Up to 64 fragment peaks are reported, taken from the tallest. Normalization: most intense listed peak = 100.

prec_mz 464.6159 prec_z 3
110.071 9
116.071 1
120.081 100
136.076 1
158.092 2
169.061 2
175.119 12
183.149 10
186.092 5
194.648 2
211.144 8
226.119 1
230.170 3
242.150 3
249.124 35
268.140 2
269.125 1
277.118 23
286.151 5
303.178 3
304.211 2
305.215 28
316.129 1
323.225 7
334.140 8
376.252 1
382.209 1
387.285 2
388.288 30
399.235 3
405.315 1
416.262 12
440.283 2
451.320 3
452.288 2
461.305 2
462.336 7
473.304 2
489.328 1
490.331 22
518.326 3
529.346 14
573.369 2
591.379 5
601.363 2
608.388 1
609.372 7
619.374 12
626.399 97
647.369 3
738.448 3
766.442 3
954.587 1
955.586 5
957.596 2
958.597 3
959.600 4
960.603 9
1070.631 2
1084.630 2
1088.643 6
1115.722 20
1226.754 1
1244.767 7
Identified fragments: 175.119: y1, 303.178: y2, 416.262: y3, 529.346: y4, 626.399: y5, 1115.722: y7, 1244.767: y8, 277.118: b2, 334.140: b3, 766.442: b4, 158.092: y1-NH3, 286.151: y2-NH3, 399.235: y3-NH3, 1226.754: y8-H2O, 316.129: b3-H2O, 249.124: a2, 738.448: a4, 183.149: int. PL-CO, 211.144: int. PL, 242.150: int. LQ, 452.288: int. PLLQ, 462.336: int. GK(+304.21)-CO, 490.331: int. GK(+304.21), 601.363: int. EGK(+304.21)-H2O, 619.374: int. EGK(+304.21), 120.081: F immonium, 305.215: cleaved tag
Interpretation: FEGK(+304.21)PLLQR [very high]
Mods: a TMTpro tag on K4
Chemical formula: C58[13C]7H107N15[15N]2O16
Calculated monoisotopic mass: 1390.8257 Da
Matched intensity: 77%
Cleavages seen: 8 of 8
Precursor neutral mass: 1390.826 Da

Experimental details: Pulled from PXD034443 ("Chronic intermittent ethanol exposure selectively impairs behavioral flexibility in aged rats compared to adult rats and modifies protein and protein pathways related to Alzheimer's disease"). The sample originates from Rattus norvegicus. Sample conditions: material: hippocampus; time: young adult (8 weeks old at start); tmt mix: ethanol gavage and water gavage rats; fraction: 3. The enzyme used for digestion was trypsin. Data were collected on Q Exactive HF.